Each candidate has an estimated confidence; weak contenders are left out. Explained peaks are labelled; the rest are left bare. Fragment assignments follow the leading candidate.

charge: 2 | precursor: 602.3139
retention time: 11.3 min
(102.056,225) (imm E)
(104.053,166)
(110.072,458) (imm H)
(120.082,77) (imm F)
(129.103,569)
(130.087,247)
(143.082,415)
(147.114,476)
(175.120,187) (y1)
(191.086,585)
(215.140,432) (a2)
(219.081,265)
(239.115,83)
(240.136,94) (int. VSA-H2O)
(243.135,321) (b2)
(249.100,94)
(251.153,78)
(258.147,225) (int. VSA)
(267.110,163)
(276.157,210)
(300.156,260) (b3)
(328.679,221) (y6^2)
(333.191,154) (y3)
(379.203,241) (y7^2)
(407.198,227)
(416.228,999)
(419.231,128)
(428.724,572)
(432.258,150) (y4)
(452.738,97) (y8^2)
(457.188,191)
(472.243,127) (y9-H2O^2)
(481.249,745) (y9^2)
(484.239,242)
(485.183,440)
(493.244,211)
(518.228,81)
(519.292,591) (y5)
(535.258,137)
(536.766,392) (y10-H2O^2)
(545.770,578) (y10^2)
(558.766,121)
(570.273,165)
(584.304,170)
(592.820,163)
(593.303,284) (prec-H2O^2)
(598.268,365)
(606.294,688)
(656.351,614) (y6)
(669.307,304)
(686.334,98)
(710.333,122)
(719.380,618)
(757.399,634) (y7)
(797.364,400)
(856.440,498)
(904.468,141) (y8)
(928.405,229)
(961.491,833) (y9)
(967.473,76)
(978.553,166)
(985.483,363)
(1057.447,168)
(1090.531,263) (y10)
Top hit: IEGFTHSVSAR
Confidence: almost certain
Also possible: n/a
Modifications: none
Calculated mass: 1202.6044 Da
Mass error: +7.4 ppm
Intensity explained: 42%
Protein's organism: Acididesulfobacillus acetoxydans
Probable second peptide in the scan: SMEHLAQMEK, 2+, precursor 602.28. Ions: 147.114 = y1, 219.081 = b2, 276.157 = y2, 407.198 = y3, 485.183 = b4, 535.258 = y4, 598.268 = b5, 606.294 = y5, 669.307 = b6, 719.380 = y6, 797.364 = b7, 856.440 = y7, 928.405 = b8, 985.483 = y8, 1057.447 = b9

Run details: The sample is from Acididesulfobacillus acetoxydans. Sample details: strain: DSM 29876; material: cells; medium: anoxic basal medium with glycerol and yeast extract; time: mid-exponential phase; treatment: nitrate as electron acceptor (20 mM nitrate). Enzyme used for proteolysis: trypsin. Mass spectrometer Orbitrap Exploris 480, fragmentation HCD.